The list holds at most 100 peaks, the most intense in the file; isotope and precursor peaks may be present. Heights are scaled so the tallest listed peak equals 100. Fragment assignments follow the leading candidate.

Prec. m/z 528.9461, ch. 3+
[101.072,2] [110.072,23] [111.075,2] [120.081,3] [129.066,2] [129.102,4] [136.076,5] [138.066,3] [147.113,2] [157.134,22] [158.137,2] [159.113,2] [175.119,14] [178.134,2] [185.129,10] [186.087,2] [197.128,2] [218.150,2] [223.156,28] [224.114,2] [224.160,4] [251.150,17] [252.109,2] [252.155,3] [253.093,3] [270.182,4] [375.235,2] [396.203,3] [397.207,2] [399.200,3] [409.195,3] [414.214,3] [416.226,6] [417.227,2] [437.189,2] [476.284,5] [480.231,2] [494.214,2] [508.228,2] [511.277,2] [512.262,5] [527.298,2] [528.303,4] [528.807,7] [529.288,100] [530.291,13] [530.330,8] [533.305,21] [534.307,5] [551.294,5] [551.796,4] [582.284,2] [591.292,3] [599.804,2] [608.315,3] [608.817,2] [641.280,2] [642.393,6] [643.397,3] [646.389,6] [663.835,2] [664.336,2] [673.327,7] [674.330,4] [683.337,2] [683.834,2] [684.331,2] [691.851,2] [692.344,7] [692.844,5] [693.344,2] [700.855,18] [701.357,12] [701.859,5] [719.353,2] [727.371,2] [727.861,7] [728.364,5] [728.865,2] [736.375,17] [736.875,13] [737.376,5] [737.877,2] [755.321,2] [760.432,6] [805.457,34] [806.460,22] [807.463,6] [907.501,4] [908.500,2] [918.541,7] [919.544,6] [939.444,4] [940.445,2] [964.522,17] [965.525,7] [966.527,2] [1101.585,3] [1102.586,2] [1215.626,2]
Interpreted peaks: Imm-Q (101.072); Imm-H (110.072); Imm-H isotope (111.075); Imm-F (120.081); int AG (129.066); a2 (157.134); a2 isotope (158.137); y1 (175.119); b2 (185.129); int GQ (186.087); int NH-CO (224.114); int NH (252.109); y3 (375.235); int GQNH (437.189); y4 (476.284); y5 (533.305); y5 isotope (534.307); y10++ (551.294); y10++ isotope (551.796); y11-NH3++ (599.804); y11++ (608.315); y11++ isotope (608.817); y6 (646.389); y12-NH3++ (663.835); y12-NH3++ isotope (664.336); y13-H2O++ (691.851); y13-NH3++ (692.344); y13-NH3++ isotope (692.844); y13-NH3++ 2nd isotope (693.344); y13++ (700.855); y13++ isotope (701.357); y13++ 2nd isotope (701.859); y14-H2O++ (727.371); y14-NH3++ (727.861); y14-NH3++ isotope (728.364); y14-NH3++ 2nd isotope (728.865); y14++ (736.375); y14++ isotope (736.875); y14++ 2nd isotope (737.376); y14++ 3rd isotope (737.877); y7 (760.432); y8 (907.501); y8 isotope (908.500); b9 (939.444); b9 isotope (940.445); y9 (964.522); y9 isotope (965.525); y9 2nd isotope (966.527); y10 (1101.585); y10 isotope (1102.586); y11 (1215.626)
Candidate peptides:
* LAGQNHGFNLGTTVR [confident, 99%]
Calculated monoisotopic mass: 1583.8168 Da
Matched intensity: 45%
Backbone bonds with an ion: 12 of 14
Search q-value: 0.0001
Observed mass: 1583.816 Da
Order not fixed by the main ion series: G3-Q4, T13-V14
Probably mixed in: HIYLLPSGR (2+, m/z 528.30): b2 (251.150); b3 (414.214); y4 (416.226); b4 (527.298); y6 (642.393); y7 (805.457); y8 (918.541)

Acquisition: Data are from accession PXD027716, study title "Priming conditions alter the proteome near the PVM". Organism of origin: Mus musculus. Digestion enzyme: trypsin. Recorded with HCD fragmentation (instrument: Q Exactive HF).